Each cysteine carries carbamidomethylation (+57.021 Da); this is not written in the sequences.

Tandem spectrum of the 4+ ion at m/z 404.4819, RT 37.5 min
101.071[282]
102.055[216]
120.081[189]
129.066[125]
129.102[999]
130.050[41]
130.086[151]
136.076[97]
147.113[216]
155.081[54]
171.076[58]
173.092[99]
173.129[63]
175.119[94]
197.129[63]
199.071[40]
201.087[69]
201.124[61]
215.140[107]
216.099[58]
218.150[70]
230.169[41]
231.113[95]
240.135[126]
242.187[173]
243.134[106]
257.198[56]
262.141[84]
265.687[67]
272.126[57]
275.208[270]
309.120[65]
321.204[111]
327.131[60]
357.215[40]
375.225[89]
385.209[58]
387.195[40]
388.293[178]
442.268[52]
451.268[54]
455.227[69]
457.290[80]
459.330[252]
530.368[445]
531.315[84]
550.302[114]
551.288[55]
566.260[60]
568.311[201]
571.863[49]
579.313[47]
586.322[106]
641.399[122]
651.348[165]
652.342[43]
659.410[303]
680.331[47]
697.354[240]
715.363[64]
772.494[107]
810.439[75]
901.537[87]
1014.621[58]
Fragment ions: 147.113 (y1+) | 275.208 (y2+) | 388.293 (y3+) | 459.330 (y4+) | 230.169 (y4++) | 530.368 (y5+) | 265.687 (y5++) | 659.410 (y6+) | 772.494 (y7+) | 901.537 (y8+) | 451.268 (y8++) | 1014.621 (y9+) | 571.863 (y10++) | 129.066 (b2+) | 129.102 (y1-H2O+) | 130.086 (y1-NH3+) | 257.198 (y2-H2O+) | 641.399 (y6-H2O+) | 321.204 (y6-H2O++) | 442.268 (y8-H2O++) | 327.131 (b4-H2O+) | 697.354 (b7-NH3+) | 101.071 (a2+) | 173.092 (internal-AE-CO) | 201.087 (internal-AE) | 215.140 (internal-LE-CO) | 216.099 (internal-SQ) | 242.187 (internal-KL) | 243.134 (internal-LE) | 272.126 (internal-EAA) | 385.209 (internal-LEAA) | 102.055 (immonium E)
Assignment: GAESQKLELEAALKK, 0.99
Modifications: none
Mass error: -0.2 ppm
Share of listed intensity explained: 67%
Backbone bonds with an ion: 11 of 14
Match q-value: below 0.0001
From protein: Uncharacterized protein (KIW84_074098, A0A9D4VSV0)
Protein positions: 1230-1244
Protein's organism: Pisum sativum
Measured neutral mass: 1613.898 Da
Order taken from the database: G1-A2, E3-Q5

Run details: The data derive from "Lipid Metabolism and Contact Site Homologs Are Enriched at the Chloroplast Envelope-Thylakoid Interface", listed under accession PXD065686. The sample is from Lathyrus oleraceus. Conditions of this sample: material: chloroplast membrane fraction; extract: sucrose gradient membrane fraction, in-gel tryptic digest. Digestion enzyme: trypsin. The mass spectrometer was Orbitrap Eclipse.